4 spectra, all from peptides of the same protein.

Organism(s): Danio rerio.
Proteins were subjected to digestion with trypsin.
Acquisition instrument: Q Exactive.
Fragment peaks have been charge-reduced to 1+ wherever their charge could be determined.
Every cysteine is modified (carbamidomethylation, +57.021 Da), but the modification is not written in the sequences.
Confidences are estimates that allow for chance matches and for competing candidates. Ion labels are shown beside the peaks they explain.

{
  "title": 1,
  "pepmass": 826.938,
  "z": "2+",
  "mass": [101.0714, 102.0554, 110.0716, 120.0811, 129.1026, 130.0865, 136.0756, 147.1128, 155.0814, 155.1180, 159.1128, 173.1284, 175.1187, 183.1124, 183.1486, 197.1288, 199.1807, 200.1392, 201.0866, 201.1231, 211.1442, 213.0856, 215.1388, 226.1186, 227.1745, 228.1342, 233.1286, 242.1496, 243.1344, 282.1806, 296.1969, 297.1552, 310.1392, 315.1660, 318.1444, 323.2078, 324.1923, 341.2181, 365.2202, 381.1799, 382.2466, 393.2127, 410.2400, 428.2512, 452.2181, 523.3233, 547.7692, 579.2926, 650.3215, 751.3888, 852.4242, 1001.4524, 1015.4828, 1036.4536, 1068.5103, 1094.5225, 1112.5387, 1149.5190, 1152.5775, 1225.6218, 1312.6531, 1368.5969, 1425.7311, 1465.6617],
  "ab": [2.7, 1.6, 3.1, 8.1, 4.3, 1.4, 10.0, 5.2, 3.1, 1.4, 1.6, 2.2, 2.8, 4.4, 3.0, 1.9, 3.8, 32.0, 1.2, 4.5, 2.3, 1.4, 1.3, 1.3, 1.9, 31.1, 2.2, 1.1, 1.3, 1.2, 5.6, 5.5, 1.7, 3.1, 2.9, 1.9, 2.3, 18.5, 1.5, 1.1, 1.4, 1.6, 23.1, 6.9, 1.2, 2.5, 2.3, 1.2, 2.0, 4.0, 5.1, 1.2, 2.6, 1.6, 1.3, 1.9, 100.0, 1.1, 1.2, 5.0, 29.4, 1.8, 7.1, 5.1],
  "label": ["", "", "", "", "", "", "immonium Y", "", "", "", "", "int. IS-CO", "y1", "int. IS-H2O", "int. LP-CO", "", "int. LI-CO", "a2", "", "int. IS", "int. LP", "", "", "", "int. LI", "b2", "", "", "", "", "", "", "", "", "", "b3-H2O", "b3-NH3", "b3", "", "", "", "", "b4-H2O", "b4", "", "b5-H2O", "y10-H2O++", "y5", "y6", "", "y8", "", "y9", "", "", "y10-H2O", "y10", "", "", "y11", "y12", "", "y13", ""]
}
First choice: NLISLPYTTATATMR
Estimated confidence: very strong, 99%

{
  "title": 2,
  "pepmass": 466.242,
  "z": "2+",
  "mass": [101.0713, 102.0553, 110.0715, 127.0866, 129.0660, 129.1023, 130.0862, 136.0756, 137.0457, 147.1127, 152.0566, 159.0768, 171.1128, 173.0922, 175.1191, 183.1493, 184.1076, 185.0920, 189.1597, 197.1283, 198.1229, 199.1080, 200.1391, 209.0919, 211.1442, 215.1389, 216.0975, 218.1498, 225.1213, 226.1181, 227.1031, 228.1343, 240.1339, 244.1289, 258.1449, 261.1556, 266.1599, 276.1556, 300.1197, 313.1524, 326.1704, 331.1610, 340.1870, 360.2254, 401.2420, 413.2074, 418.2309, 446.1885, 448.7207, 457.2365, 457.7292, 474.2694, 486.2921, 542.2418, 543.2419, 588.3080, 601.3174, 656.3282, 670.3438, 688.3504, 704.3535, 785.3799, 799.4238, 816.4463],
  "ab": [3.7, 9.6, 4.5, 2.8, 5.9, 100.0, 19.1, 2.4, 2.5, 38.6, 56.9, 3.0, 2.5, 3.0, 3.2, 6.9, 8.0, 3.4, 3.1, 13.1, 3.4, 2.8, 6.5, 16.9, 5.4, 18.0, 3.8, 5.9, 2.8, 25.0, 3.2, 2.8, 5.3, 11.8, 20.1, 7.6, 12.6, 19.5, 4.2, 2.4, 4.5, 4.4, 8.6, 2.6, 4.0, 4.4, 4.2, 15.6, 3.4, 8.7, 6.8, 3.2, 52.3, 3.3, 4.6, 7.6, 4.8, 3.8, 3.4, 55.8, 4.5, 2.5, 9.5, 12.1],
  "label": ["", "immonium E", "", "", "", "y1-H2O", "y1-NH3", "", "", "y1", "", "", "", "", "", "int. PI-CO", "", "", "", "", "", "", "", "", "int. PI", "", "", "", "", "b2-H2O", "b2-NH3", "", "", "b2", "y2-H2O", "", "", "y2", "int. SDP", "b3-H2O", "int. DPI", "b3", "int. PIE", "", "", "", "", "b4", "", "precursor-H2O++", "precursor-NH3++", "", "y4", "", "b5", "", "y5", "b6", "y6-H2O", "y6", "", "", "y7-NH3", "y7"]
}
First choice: DKSDPIEK
Estimated confidence: very strong, 99%

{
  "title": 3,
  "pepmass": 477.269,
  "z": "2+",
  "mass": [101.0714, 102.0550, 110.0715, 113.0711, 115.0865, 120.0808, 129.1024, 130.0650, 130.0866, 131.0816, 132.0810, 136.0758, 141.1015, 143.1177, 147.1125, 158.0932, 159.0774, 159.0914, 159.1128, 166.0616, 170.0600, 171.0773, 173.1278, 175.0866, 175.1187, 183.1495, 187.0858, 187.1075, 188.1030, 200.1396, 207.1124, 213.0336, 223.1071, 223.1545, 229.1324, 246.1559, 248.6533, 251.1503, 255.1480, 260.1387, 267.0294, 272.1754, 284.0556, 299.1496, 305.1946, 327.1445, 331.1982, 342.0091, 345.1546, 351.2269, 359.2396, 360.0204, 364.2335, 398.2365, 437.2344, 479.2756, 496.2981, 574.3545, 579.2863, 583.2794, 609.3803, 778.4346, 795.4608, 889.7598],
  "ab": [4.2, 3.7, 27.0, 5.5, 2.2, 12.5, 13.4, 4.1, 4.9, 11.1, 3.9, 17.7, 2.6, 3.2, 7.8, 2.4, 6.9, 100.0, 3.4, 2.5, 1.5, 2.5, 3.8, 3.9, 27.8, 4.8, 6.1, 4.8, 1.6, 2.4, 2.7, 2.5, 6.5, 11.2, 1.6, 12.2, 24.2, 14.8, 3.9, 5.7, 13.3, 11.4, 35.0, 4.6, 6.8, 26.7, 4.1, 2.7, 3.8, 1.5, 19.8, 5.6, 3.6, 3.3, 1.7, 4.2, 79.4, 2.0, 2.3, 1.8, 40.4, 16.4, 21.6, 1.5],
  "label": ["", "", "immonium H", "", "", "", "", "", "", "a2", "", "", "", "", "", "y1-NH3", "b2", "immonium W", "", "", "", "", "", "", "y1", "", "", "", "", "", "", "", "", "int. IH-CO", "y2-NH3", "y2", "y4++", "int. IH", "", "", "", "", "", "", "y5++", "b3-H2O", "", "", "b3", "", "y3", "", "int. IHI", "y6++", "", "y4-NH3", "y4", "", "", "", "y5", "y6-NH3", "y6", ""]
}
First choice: GTWIHIAR
Estimated confidence: very strong, 99%

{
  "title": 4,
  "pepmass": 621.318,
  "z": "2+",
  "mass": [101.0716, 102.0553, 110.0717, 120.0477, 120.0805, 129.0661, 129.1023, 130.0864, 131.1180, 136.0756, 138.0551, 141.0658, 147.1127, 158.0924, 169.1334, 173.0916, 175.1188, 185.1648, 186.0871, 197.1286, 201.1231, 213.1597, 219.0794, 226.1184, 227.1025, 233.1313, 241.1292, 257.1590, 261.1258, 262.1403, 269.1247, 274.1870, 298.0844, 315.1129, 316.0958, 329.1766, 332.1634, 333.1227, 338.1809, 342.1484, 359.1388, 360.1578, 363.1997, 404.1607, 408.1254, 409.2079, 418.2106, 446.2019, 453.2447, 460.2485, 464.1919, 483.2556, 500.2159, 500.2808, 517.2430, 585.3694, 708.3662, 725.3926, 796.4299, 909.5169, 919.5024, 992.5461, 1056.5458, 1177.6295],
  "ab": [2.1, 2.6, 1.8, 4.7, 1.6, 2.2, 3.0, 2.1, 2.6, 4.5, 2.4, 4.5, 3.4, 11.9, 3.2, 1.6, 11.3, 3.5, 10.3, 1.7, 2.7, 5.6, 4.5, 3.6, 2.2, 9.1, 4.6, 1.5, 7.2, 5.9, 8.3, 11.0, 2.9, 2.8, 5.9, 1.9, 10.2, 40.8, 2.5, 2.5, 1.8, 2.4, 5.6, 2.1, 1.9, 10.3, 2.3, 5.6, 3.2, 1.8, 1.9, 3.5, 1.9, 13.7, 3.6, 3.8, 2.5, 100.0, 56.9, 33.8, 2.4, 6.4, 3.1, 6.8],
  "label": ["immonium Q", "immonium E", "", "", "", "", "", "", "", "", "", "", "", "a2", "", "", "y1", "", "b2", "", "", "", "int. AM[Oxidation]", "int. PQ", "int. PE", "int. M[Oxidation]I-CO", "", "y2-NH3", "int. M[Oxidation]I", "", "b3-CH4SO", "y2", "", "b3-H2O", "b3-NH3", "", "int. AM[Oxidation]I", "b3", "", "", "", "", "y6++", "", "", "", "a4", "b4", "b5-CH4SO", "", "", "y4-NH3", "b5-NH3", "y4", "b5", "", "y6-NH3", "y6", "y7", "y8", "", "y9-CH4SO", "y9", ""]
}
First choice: NAM[Oxidation]IAPQPEVR
Estimated confidence: very strong, 99%

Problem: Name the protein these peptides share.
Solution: Retinoid isomerohydrolase (rpe65a, Q6PBW5).

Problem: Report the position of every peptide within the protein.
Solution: DKSDPIEK (215-222), GTWIHIAR (286-293), NAMIAPQPEVR (356-366), NLISLPYTTATATMR (382-396).

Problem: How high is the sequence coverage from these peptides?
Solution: Coverage = 42/531 residues = 8%.